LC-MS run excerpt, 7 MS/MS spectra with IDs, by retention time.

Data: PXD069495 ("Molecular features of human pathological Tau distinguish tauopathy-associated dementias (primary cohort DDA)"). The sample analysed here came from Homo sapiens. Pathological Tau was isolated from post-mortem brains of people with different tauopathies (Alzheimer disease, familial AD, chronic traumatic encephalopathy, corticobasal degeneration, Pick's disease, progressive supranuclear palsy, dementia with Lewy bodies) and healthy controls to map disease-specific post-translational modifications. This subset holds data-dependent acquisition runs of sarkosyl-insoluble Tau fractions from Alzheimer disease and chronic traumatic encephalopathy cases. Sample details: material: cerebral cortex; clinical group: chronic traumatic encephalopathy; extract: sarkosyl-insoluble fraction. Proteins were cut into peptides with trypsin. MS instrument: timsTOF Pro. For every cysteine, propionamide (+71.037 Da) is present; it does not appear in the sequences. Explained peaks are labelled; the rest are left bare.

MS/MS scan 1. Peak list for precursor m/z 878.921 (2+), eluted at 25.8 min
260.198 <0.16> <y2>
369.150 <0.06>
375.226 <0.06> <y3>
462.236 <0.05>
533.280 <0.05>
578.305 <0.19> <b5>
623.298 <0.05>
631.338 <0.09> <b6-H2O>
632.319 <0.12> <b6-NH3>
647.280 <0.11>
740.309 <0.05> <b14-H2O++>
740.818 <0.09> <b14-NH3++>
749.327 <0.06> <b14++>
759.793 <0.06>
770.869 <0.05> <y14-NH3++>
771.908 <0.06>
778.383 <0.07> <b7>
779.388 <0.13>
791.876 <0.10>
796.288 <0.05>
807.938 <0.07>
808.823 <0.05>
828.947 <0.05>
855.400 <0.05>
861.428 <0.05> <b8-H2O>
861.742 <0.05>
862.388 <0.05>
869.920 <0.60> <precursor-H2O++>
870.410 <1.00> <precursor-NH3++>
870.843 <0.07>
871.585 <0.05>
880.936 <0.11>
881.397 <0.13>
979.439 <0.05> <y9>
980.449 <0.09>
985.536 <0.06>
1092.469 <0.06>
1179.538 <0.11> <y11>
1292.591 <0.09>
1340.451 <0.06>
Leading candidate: QAQHLAETGSNMNDLK
Estimated probability: 90%
Precursor neutral mass: 1755.827 Da
Residues whose order the peaks leave open: Q1-L5, A6-E7, T8-N13, L15-K16

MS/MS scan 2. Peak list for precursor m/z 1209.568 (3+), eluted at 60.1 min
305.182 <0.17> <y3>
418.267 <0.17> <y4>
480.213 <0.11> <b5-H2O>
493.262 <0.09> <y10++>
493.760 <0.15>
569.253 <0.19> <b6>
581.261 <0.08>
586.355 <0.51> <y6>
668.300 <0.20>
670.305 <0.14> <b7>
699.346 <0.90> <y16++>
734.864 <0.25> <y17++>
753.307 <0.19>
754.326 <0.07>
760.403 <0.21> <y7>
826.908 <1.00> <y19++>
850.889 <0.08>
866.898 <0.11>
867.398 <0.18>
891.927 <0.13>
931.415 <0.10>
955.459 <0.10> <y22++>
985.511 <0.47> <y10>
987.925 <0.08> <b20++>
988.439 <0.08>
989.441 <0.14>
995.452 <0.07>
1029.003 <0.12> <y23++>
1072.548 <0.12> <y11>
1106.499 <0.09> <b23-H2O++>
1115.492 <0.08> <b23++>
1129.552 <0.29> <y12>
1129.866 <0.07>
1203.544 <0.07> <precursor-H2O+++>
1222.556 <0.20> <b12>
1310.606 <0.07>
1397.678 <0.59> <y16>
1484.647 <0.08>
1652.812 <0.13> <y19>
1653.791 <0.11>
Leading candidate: (+42.01)-AEPSAATQSHSISSSSFGAEPSAPGGGGSPGACPALGTK
Estimated probability: 90%
Precursor neutral mass: 3625.682 Da
Residues whose order the peaks leave open: A1-A6, Q8-I12, G18-E20, P21-S22, P24-G27, P30-A32, P34-A35, G37-K39

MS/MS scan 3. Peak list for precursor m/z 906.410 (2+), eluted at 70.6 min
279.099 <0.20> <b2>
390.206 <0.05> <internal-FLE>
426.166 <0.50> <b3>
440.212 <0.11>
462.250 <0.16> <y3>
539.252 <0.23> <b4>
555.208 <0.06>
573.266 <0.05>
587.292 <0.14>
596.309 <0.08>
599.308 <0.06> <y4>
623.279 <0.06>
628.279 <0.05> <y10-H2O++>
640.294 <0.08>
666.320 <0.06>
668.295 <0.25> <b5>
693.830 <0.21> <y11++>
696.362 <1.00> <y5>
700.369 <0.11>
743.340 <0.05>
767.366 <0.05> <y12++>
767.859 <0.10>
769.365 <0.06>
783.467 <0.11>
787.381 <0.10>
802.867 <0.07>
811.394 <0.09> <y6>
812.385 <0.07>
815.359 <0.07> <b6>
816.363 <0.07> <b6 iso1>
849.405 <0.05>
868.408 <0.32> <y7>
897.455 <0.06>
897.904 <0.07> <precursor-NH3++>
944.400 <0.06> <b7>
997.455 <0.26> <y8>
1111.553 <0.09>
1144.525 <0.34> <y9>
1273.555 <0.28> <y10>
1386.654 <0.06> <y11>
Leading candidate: DYFLEFEGDPHCLR
Estimated probability: 99%
Precursor neutral mass: 1810.805 Da
Residues whose order the peaks leave open: D1-Y2, C12-R14

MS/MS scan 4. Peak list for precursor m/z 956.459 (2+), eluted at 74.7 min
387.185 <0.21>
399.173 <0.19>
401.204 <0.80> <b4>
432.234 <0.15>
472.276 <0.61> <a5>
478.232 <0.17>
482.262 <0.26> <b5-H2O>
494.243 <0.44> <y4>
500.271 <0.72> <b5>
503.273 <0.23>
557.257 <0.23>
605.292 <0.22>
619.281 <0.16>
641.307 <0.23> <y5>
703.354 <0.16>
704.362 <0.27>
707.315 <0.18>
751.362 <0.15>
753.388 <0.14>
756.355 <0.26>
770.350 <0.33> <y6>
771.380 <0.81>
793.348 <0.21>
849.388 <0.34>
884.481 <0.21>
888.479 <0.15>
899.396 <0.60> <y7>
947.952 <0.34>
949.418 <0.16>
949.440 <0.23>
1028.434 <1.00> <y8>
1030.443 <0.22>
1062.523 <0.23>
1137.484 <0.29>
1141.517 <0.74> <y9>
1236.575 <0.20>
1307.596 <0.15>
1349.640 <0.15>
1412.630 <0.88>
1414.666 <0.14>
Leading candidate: TLADVNGVIEEEFTM(+15.99)AR at M+1
Estimated probability: 90%
Precursor neutral mass: 1910.903 Da (M+1 peak)
Residues whose order the peaks leave open: T1-D4, N6-V8, T14-R17

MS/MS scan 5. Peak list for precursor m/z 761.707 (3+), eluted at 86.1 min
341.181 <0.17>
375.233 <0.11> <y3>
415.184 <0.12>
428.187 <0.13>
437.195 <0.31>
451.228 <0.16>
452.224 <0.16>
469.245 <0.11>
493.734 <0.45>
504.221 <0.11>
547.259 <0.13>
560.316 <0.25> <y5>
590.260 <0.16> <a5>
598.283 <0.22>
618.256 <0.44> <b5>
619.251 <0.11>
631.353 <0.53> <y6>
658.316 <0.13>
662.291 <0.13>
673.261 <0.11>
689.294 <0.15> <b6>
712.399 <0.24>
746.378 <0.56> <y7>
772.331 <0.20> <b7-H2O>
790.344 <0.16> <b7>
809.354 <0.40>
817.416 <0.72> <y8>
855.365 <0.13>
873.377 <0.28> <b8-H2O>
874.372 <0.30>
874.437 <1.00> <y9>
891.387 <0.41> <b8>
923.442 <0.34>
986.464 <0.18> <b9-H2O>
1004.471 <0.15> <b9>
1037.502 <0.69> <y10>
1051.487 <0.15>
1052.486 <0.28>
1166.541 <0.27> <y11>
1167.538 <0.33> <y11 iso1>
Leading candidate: NQM(+15.99)DIATTLLEYGADANAVTR
Estimated probability: 99%
Precursor neutral mass: 2282.099 Da
Residues whose order the peaks leave open: N1-I5, N17-A18, V19-R21

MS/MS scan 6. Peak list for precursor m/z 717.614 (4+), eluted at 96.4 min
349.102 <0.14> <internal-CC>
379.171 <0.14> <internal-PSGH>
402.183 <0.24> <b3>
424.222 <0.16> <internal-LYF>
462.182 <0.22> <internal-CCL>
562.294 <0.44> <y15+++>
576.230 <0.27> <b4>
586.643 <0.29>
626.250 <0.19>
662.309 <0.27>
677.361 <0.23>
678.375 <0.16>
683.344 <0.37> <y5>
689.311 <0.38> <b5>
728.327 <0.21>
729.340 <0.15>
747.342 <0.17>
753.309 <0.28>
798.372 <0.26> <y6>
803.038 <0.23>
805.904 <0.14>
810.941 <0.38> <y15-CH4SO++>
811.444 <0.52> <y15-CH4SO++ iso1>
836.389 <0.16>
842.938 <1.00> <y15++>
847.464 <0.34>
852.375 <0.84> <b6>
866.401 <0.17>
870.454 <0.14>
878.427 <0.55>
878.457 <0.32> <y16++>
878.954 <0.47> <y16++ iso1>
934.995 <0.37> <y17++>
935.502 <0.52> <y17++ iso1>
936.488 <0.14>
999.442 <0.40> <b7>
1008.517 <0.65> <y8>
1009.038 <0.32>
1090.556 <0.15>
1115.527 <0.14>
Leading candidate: VQCCLYFIAPSGHGLKPLDIEFM(+15.99)K
Estimated probability: 90%
Precursor neutral mass: 2866.427 Da
Residues whose order the peaks leave open: V1-C3, P10-K16, P17-L18, I20-K24

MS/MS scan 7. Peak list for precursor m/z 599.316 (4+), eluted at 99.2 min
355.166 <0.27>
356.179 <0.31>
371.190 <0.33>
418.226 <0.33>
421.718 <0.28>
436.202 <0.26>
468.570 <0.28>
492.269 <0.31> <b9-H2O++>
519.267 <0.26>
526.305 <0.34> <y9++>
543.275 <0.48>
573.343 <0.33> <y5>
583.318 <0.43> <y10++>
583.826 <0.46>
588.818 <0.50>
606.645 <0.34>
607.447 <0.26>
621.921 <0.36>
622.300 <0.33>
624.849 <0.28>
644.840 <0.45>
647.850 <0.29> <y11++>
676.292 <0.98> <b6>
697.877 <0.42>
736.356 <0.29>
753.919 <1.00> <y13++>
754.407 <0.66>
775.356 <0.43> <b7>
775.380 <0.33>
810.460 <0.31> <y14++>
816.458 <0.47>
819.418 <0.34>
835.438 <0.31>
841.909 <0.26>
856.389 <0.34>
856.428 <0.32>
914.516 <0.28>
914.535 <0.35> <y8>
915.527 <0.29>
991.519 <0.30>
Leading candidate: KEEMSAVLLVENHVLEVAEVR
Estimated probability: 90%
Precursor neutral mass: 2393.235 Da
Residues whose order the peaks leave open: K1-A6, L9-V10, V14-E16, V17-R21